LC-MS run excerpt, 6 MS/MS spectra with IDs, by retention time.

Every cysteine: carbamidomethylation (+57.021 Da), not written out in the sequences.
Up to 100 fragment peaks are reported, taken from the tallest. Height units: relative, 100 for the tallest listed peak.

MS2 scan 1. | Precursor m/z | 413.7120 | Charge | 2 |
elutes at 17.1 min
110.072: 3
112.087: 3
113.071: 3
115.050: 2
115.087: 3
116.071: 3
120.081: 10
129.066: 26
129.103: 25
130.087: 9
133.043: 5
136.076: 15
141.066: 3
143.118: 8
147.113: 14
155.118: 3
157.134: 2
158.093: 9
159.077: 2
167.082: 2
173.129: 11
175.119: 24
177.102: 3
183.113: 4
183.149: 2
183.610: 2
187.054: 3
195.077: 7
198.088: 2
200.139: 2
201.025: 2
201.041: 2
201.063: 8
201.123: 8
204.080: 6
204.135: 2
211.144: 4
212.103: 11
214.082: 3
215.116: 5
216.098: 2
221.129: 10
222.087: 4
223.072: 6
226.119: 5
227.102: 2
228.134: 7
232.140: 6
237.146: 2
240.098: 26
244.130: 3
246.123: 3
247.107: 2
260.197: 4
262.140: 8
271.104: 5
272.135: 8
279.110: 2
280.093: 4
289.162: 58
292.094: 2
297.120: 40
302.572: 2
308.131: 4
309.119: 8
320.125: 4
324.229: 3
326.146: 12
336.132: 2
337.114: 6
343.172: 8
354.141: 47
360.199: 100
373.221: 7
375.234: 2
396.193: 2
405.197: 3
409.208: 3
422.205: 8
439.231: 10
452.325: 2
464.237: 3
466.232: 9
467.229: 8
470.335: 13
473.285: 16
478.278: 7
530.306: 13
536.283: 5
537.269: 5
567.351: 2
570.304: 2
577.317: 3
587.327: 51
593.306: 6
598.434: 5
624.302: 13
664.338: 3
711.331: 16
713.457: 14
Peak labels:
ion	m/z
imm. R-NH3	112.087
int(GG)	115.050
int(AG)	129.066
y1-NH3	158.093
y1	175.119
a2	212.103
y2-NH3	215.116
b2-H2O	222.087
b2-NH3	223.072
int(GGL)	228.134
y2	232.140
y5++	237.146
b2	240.098
y3-NH3	272.135
b3-H2O	279.110
b3-NH3	280.093
y3	289.162
b3	297.120
a4	326.146
b4-H2O	336.132
b4-NH3	337.114
y4-NH3	343.172
b4	354.141
y4	360.199
precursor-NH3++	405.197
a5	439.231
b5	467.229
y5	473.285
y6	530.306
y7-NH3	570.304
y7	587.327
Peptide candidates:
#1 [-17.0265]-QQGGLAGGR [0.99]
Protein: Uncharacterized protein (GEV33_009880, A0A8J6HFY6)
Location: 222-230

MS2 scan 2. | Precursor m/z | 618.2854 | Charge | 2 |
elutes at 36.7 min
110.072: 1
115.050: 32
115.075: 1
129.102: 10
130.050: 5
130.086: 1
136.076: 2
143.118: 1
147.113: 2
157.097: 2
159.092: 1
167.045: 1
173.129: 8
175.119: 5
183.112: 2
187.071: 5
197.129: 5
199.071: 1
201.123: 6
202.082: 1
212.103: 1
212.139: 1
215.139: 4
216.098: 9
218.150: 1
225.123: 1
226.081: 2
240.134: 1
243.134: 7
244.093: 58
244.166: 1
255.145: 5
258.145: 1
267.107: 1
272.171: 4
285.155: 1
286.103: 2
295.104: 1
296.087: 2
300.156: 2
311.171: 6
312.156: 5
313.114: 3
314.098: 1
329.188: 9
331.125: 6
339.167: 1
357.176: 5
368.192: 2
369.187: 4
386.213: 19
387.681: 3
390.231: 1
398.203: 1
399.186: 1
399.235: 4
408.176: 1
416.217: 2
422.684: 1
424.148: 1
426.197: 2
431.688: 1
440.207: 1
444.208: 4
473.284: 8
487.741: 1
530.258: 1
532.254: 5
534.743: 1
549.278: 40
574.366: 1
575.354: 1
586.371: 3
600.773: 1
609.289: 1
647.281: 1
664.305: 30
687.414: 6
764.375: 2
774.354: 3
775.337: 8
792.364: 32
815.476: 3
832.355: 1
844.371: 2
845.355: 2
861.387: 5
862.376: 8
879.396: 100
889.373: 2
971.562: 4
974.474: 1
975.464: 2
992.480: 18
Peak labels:
ion	m/z
b2	115.050
imm. Y	136.076
int(LS-CO)	173.129
y1	175.119
int(LS-H2O)	183.112
int(GE)	187.071
int(LS)	201.123
int(GGP)	212.103
int(EL-CO)	215.139
a3	216.098
int(EL-H2O)	225.123
b3-H2O	226.081
int(EL)	243.134
b3	244.093
y2-NH3	255.145
y2	272.171
int(GEL)	300.156
int(SQD-H2O)	313.114
int(SQD)	331.125
b4-H2O	339.167
b4	357.176
y4-NH3	369.187
y4	386.213
y7-H2O++	387.681
a5	416.217
b5-H2O	426.197
y8-NH3++	431.688
b5	444.208
y9-H2O++	487.741
y5-NH3	532.254
y5	549.278
y6-NH3	647.281
y6	664.305
y7-H2O	774.354
y7-NH3	775.337
y7	792.364
b8-H2O	832.355
y8-H2O	861.387
y8-NH3	862.376
y8	879.396
b9-H2O	889.373
y9-H2O	974.474
y9	992.480
Peptide candidates:
#1 GGELSQDYGGPR [0.99]
Protein: Xaa-Pro dipeptidase (GEV33_007111, A0A8J6HBC0)
Location: 105-116

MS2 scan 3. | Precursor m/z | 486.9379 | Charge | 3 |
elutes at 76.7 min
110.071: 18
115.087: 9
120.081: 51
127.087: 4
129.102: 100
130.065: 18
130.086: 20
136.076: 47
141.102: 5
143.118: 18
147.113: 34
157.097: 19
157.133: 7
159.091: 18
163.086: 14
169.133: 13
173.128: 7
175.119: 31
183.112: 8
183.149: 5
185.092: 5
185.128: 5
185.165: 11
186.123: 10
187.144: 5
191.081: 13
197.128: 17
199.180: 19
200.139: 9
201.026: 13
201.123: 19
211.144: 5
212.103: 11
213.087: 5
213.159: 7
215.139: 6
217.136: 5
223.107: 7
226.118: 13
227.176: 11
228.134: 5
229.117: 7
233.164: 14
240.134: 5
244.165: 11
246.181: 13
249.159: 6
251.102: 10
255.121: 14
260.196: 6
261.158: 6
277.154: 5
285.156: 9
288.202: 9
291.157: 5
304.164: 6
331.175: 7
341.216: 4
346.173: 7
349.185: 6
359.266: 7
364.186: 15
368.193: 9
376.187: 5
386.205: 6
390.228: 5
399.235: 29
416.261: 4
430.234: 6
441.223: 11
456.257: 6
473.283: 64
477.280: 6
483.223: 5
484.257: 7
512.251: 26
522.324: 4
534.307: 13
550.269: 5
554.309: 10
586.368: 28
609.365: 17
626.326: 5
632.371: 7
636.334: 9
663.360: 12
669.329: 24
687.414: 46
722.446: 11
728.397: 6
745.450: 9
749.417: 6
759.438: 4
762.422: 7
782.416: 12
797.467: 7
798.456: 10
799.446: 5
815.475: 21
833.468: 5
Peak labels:
ion	m/z
y1-H2O	129.102
y1-NH3	130.086
imm. Y	136.076
y1	147.113
b2	186.123
y2	246.181
b3-H2O	331.175
b3	349.185
y3	359.266
a4	484.257
b4	512.251
y4	522.324
y5	609.365
y6	722.446
y7-NH3	833.468
Peptide candidates:
#1 GKYYPQLSYLVK [0.99]
Protein: Uncharacterized protein (GEV33_011827, A0A8J6L7Q8)
Location: 245-256
Probably mixed in: GVQTIGQLR/2 at m/z 486.29, with b2 157.097, y1 175.119, b3 285.156, y2 288.202, b4 386.205, y3 416.261, y4 473.283, y5 586.368, y6 687.414, y7 815.475

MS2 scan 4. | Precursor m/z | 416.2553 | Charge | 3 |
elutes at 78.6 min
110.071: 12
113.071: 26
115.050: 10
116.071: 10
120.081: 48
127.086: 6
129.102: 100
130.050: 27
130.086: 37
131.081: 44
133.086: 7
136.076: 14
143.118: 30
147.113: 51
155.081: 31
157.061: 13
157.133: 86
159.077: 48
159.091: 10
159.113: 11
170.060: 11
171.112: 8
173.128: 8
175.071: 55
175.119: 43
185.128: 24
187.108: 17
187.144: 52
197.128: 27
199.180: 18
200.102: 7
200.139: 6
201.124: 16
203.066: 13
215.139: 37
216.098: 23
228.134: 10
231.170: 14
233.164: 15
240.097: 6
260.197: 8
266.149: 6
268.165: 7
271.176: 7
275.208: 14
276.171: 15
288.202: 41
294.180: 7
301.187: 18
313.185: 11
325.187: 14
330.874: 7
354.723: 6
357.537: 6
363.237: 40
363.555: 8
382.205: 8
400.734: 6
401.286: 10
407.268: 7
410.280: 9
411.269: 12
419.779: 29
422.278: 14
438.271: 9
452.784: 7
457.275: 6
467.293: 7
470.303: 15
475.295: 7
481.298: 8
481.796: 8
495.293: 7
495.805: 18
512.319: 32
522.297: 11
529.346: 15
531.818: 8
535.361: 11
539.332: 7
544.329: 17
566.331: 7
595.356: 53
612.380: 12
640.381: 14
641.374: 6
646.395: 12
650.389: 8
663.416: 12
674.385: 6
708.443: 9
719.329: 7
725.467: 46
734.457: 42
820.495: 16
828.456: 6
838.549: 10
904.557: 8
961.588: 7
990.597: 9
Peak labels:
ion	m/z
imm. F	120.081
y1-H2O	129.102
y1-NH3	130.086
y1	147.113
a2	157.133
b2	185.128
int(TGG)	216.098
int(GGI)	228.134
b3-H2O	268.165
y2	275.208
int(IAQ)	313.185
b4-H2O	325.187
b5-H2O	382.205
y3	422.278
y8++	452.784
y9++	481.298
y9++ M+1	481.796
b6-H2O	495.293
y10++	531.818
y4	535.361
b7-H2O	566.331
y5-NH3	646.395
y5	663.416
y6	734.457
y8	904.557
y9	961.588
Peptide candidates:
#1 ALTGGIAQLFKK [0.99]
Protein: Dihydrolipoyl dehydrogenase (GEV33_007518, A0A8J6LIR6)
Location: 122-133

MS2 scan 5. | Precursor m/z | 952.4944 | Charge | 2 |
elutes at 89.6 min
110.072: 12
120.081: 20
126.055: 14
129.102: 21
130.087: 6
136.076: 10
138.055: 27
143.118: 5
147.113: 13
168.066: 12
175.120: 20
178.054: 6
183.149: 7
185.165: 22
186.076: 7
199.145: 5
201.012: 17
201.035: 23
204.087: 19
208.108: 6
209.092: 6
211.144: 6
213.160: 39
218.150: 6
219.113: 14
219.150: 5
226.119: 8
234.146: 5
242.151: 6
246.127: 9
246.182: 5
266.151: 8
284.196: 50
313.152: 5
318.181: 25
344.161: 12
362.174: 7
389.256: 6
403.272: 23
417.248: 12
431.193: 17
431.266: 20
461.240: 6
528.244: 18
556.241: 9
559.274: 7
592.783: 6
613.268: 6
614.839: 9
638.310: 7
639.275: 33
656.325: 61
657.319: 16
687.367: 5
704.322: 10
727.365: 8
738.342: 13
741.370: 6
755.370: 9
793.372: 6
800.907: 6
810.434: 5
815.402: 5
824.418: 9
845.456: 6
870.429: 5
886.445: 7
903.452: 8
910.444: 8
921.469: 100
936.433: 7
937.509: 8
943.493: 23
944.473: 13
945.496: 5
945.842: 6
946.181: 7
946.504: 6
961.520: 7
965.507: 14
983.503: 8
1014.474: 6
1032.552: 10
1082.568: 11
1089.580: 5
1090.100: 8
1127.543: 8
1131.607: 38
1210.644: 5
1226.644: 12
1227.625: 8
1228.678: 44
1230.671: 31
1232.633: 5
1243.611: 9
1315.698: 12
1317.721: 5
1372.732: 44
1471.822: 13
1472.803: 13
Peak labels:
ion	m/z
y1-H2O	129.102
y1-NH3	130.087
imm. Y	136.076
y1	147.113
b2-H2O	208.108
b2-NH3	209.092
y2	218.150
b2	226.119
int(PPA)	266.151
b3	313.152
int(PYT-H2O)	344.161
int(PYT)	362.174
y9++	461.240
b5-NH3	556.241
y5	559.274
y6-H2O	638.310
y6	656.325
y7	727.365
b7-H2O	755.370
y8	824.418
b8	870.429
y9-H2O	903.452
y9	921.469
precursor-H2O++	943.493
b9-H2O	965.507
y11	1131.607
y12	1230.671
Peptide candidates:
#1 QPSPYTVPIPPAPPEDAK [0.99]
Protein: Oxidoreductase YrbE (GEV33_010010, A0A8J6HFN3)
Location: 8-25
Probably mixed in: IVAFVGSPVASEEKELVK/2 at m/z 951.53, with b2 213.160, y2 246.182, b3 284.196, b4 431.266, y8 961.520, y11 1228.678, y13 1372.732

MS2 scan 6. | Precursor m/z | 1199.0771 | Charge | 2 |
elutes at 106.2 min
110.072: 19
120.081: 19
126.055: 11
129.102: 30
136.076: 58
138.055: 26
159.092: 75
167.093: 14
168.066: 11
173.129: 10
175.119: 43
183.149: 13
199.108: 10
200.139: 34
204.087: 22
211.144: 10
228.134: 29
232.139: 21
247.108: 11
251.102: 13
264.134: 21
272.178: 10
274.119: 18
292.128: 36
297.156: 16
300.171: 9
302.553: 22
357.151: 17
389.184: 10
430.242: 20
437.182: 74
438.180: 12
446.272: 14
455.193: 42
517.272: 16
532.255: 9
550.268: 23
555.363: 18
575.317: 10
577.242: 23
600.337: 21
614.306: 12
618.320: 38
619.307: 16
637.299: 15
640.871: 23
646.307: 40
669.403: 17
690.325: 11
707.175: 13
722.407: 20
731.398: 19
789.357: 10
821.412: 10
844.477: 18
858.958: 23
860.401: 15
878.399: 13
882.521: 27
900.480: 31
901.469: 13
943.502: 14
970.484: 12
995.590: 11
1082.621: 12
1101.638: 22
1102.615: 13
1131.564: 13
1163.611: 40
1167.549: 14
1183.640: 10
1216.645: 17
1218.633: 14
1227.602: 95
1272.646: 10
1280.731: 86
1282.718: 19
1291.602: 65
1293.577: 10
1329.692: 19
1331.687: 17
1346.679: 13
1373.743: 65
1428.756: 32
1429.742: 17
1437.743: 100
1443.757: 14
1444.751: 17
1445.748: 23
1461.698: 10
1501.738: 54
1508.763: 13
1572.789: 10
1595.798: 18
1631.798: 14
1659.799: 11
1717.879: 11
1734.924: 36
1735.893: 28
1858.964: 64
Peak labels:
ion	m/z
imm. Y	136.076
imm. W	159.092
y1	175.119
b2	251.102
b3	437.182
y4	446.272
b4-H2O	532.255
b4	550.268
y5	575.317
y11-CH4SO++	614.306
b5	637.299
y11++	646.307
y15-H2O++	821.412
b8-H2O	878.399
y8	900.480
y11-CH4SO	1227.602
y11	1291.602
y13-CH4SO	1437.743
y13	1501.738
y14	1572.789
y15	1659.799
Peptide candidates:
#1 SYWLSTSAPIPM[+15.9949]M[+15.9949]PVEESAIR [0.95]
Protein: Collagen IV NC1 domain-containing protein (GEV33_008998, A0A8J6HG47)
Location: 1325-1345

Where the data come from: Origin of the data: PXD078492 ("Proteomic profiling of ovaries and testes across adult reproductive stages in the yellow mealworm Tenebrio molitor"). The biological material was derived from Tenebrio molitor. Gonad proteins digested to peptides; EASY-nLC 1200 with C18 trap and 15 cm analytical column, 120-min gradient, Q Exactive HF, data-dependent acquisition. Conditions of this sample: material: ovary; time: 1 days post-eclosion. The protease here was trypsin. Instrument and fragmentation method: Q Exactive HF, HCD.